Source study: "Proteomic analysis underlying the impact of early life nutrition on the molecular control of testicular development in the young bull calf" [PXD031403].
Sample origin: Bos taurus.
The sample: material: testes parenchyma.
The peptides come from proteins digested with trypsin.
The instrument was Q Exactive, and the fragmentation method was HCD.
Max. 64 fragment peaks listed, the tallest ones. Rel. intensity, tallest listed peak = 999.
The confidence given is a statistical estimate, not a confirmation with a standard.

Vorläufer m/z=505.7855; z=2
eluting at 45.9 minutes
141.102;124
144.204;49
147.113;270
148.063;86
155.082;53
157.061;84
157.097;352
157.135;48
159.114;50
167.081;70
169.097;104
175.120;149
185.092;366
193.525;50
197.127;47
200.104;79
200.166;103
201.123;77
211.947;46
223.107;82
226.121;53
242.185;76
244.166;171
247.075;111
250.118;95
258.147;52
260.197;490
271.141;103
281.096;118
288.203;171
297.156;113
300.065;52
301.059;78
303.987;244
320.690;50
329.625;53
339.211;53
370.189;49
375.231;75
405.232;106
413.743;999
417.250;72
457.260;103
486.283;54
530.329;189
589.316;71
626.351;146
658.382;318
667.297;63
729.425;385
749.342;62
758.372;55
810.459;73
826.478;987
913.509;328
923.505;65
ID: PSPAQLELR, 0.99
Modifications: none | Chemical formula: C44H75N13O14 | Theoretical neutral mass: 1009.5556 Da | Error: +0.8 ppm | Intensity explained: 59% | Backbone bonds with an ion: 8 of 8 | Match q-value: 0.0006 | Measured neutral mass: 1009.556 Da
Fragment ions:
mz,ion
141.102,internal PA-CO
157.097,a2
167.081,b2-H2O
169.097,internal PA
175.120,y1
185.092,b2
200.104,internal AQ
288.203,y2
297.156,internal PAQ
320.690,y5-H2O(2+)
405.232,y7-NH3(2+)
413.743,y7(2+)
417.250,y3
457.260,y8(2+)
530.329,y4
658.382,y5
729.425,y6
826.478,y7
913.509,y8